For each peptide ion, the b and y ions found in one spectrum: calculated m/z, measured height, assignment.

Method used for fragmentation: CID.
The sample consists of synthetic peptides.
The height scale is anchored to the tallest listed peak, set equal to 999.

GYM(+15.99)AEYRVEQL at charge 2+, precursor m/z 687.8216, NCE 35
260.160 [170] y2
368.127 [136] b3
389.203 [57] y3
439.165 [57] b4
444.189 [11] b7^2+
468.743 [34] y7^2+
488.271 [125] y4
493.724 [34] b8^2+
504.261 [34] y8^2+
558.245 [114] b9^2+
568.207 [148] b5
577.779 [182] y9^2+
622.274 [999] b10^2+
644.373 [193] y5
659.311 [79] y10^2+
731.271 [91] b6
807.436 [250] y6
887.372 [204] b7
936.479 [114] y7
986.440 [204] b8
1007.516 [159] y8
1115.483 [363] b9
1154.551 [11] y9
1243.541 [23] b10

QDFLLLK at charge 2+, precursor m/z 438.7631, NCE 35
147.113 [143] y1
260.197 [642] y2
373.281 [999] y3
374.734 [285] y6^2+
486.365 [214] y4
633.433 [214] y5

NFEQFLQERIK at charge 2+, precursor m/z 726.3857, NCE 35
260.197 [82] y2
262.119 [344] b2
391.161 [393] b3
416.298 [524] y3
467.279 [98] y7^2+
519.220 [197] b4
531.309 [393] y8^2+
545.341 [802] y4
595.830 [770] y9^2+
596.791 [197] b9^2+
653.333 [131] b10^2+
666.288 [328] b5
669.364 [524] y10^2+
673.399 [934] y5
779.372 [229] b6
786.483 [950] y6
907.431 [33] b7
933.552 [999] y7
1036.473 [115] b8
1061.610 [704] y8
1190.653 [475] y9
1192.575 [262] b9
1305.659 [295] b10